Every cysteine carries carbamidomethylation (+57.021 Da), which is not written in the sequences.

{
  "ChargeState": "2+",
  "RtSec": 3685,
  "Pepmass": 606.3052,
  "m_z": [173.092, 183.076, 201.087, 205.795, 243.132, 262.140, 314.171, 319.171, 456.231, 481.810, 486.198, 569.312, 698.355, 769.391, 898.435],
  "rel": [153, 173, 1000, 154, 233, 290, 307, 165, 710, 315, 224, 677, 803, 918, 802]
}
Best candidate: EALEAELHSGR
Estimated confidence: 99%
Close rivals: none close
Molecular formula: C50H82N16O19; Theoretical neutral mass: 1210.5942 Da; Matched intensity: 86%; Bond coverage: 7 of 10; Species: Pseudomonas aeruginosa; Order taken from the database: E1-A2, S9-R11
Identified fragments: b2 201.087, y7 769.391, y6 698.355, y8 898.435, y4 456.231, y5 569.312, b3 314.171, internal LE 243.132, b2-H2O 183.076, y3 319.171, a2 173.092

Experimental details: Organism(s): Pseudomonas aeruginosa PAO1. Conditions of this sample: material: cells; medium: M9 minimal medium; time: 16 h (mid-log phase). Proteins were digested with trypsin. Data acquired on Q Exactive.